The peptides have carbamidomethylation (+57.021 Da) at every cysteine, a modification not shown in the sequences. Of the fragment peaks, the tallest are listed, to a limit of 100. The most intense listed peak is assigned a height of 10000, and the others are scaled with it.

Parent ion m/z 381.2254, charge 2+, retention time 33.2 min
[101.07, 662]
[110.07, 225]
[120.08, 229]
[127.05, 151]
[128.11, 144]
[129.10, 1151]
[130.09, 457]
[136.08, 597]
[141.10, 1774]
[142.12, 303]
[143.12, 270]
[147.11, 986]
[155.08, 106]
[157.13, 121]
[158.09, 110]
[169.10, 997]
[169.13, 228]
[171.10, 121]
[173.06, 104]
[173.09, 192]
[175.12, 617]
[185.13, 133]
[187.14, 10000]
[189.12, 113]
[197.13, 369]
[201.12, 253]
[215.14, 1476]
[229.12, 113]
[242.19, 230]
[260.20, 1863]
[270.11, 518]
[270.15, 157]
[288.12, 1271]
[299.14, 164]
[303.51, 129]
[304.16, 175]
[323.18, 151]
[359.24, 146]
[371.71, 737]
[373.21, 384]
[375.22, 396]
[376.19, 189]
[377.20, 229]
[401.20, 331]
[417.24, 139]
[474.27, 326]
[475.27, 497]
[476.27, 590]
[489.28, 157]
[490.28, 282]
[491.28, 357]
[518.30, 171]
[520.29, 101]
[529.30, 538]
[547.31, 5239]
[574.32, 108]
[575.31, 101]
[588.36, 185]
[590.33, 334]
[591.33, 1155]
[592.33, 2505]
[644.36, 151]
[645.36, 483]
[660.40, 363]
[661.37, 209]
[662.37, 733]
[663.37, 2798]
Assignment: TLATDIK
Assignment confidence: 0.99
Molecular formula: C33H60N8O12 | Monoisotopic mass: 760.4331 Da | Precursor error: +4.2 ppm | Explained intensity: 57% | Bond coverage: 6 of 6 | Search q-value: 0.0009 | Protein match: Extracellular solute-binding protein (KB449_19170, A0ABT6TK42) | Protein positions: 453-459 | Order not shown by the fragments: none
Peak identities: y1 (147.11) | y2 (260.20) | y3 (375.22) | y4 (476.27) | y5 (547.31) | y6 (660.40) | b2 (215.14) | y1-H2O (129.10) | y1-NH3 (130.09) | y2-H2O (242.19) | y5-H2O (529.30) | b2-H2O (197.13) | a2 (187.14) | internal AT-H2O (155.08) | internal LA-CO (157.13) | internal AT (173.09) | internal LA (185.13) | internal DI-CO (201.12) | internal DI (229.12) | internal ATD-H2O (270.11) | internal ATD (288.12) | internal LATD (401.20)

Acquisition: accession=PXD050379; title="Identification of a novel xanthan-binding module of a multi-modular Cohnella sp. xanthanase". Sample from Cohnella sp. Sample conditions: strain: 56 VKM B-36720; genome: JAZDQE000000000; material: culture supernatant (secretome); extract: in-gel tryptic digest. Protein cleavage by trypsin. Instrument used: Q Exactive HF. Fragmentation used: HCD.